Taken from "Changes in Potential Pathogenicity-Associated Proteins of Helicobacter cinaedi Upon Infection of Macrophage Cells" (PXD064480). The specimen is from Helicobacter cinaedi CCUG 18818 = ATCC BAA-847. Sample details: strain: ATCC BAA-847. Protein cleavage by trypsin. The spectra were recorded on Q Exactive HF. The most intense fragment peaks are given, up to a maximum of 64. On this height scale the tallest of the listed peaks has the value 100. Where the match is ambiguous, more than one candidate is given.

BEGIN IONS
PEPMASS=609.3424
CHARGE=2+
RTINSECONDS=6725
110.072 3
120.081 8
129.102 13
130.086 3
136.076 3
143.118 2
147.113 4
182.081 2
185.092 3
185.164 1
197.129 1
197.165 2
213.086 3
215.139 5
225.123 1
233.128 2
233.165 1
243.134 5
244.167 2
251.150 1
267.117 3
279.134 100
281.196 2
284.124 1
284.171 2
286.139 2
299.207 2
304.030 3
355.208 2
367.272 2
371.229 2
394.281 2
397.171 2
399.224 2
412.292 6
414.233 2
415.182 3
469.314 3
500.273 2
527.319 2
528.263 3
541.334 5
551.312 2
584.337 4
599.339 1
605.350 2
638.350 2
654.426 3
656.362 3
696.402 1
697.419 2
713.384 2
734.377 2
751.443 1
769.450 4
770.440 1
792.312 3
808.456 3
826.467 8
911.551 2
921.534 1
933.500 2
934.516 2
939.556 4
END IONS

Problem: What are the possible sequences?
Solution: GLKIEIDGIPY
Estimated confidence: 0.99

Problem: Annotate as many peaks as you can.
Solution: 136.076 -> immonium Y | 143.118 -> a2 | 182.081 -> y1 | 215.139 -> internal IE-CO | 225.123 -> internal IE-H2O | 243.134 -> internal IE | 279.134 -> y2 | 281.196 -> b3-H2O | 286.139 -> internal IDG | 299.207 -> b3 | 371.229 -> internal KIE | 394.281 -> b4-H2O | 399.224 -> internal IDGI | 412.292 -> b4 | 415.182 -> internal EIDG | 541.334 -> b5 | 751.443 -> b7-H2O | 769.450 -> b7 | 808.456 -> b8-H2O | 826.467 -> b8 | 911.551 -> a9 | 921.534 -> b9-H2O | 939.556 -> b9

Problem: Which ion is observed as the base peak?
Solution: The m/z 279.134 peak is y2, meaning the last 2 residues (PY), charge 1+.

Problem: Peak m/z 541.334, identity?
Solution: The signal at m/z 541.334 is annotated b5: the first 5 residues (GLKIE), charge 1+.

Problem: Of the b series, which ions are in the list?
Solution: b3, b4, b5, b7, b8 and b9.

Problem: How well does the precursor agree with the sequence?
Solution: Compared with the calculated m/z (609.3424), the error amounts to -0.1 ppm.